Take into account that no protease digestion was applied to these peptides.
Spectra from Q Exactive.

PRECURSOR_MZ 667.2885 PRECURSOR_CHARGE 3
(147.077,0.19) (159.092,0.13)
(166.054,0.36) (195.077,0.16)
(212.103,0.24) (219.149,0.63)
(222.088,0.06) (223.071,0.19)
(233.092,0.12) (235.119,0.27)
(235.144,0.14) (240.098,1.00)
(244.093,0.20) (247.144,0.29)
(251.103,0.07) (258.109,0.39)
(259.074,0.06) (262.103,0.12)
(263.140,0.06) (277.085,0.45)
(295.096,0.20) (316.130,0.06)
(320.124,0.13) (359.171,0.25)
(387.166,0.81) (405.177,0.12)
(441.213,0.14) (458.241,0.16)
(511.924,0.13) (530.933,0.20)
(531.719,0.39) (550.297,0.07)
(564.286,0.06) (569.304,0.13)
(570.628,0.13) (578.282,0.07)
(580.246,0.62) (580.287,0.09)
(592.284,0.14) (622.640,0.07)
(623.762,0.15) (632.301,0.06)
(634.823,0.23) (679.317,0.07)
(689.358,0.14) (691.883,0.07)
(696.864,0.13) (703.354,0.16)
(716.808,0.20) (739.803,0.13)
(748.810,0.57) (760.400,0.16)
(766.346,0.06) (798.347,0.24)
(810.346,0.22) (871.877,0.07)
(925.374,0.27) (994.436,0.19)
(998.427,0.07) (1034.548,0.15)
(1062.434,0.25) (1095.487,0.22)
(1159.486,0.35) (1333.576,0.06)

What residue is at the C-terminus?
Methionine [M].

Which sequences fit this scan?
EQFVYSSPHDNKSWEM(ox) - 0.99

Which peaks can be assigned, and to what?
159.09 Imm-W, 166.05 y1, 219.15 internal FV-CO, 233.09 internal YS-H2O, 235.12 internal PH, 235.14 internal VY-CO, 240.10 b2-H2O, 247.14 internal FV, 251.10 internal YS, 258.11 b2, 263.14 internal VY, 277.09 y2-H2O, 295.10 y2, 316.13 internal WE, 387.17 b3-H2O, 405.18 b3, 531.72 y8++, 580.25 y9++, 592.28 internal PHDNK, 623.76 y10++, 632.30 y5-CH4SO, 679.32 internal PHDNKS, 716.81 y12-CH4SO++, 739.80 y12-H2O++, 748.81 y12++, 766.35 y13-CH4SO++, 798.35 y13++, 810.35 y6, 871.88 y14++, 925.37 y7, 1062.43 y8, 1095.49 y9-CH4SO, 1159.49 y9

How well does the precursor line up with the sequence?
The theoretical m/z is 667.2879, which gives an error of +0.9 ppm.

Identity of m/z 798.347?
The ion y13++ accounts for m/z 798.347: the last 13 residues (VYSSPHDNKSWEM), charge 2+.

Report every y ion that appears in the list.
y1, y2, y6, y7, y8, y9, y10, y12, y13 and y14.